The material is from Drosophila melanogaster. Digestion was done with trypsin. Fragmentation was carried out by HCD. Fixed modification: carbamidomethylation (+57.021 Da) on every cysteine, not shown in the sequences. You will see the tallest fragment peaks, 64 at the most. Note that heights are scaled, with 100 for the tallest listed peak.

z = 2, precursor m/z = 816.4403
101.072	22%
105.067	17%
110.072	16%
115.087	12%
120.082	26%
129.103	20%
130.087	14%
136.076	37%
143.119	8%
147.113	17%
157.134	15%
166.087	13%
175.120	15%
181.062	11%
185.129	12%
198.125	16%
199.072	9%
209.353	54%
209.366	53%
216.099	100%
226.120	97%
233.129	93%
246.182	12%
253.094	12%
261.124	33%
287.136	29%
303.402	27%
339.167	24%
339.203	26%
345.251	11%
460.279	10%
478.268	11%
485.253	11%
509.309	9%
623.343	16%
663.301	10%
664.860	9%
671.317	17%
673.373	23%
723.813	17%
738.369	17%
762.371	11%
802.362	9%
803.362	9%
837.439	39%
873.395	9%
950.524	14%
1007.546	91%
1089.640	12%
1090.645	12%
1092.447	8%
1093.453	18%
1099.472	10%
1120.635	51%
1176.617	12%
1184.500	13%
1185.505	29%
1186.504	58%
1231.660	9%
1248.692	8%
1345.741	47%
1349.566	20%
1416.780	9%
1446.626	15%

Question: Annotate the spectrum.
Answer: 101.072 [Imm-Q], 129.103 [y1-H2O], 130.087 [y1-NH3], 136.076 [Imm-Y], 147.113 [y1], 199.072 [b2-NH3], 216.099 [b2], 246.182 [y2], 287.136 [b3], 339.203 [internal PQI], 345.251 [y3], 460.279 [y4], 509.309 [internal PQIGI], 623.343 [y5], 664.860 [y12-NH3^2], 673.373 [y12^2], 738.369 [y6], 837.439 [y7], 950.524 [y8], 1007.546 [y9], 1120.635 [y10], 1231.660 [y11-NH3], 1248.692 [y11], 1345.741 [y12], 1416.780 [y13]

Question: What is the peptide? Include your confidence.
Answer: SQAPQIGIVDYDVVK
Certainty: confident, 99%

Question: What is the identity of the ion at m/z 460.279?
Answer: m/z 460.279 represents y4, namely the last 4 residues (DVVK), charge 1+.

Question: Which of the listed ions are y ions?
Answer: y1, y2, y3, y4, y5, y6, y7, y8, y9, y10, y11, y12 and y13.

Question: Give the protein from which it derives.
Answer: Uncharacterized protein, isoform C (BcDNA:RE30346, Q9VCD9), residues 35 to 49.

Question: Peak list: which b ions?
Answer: b2 and b3.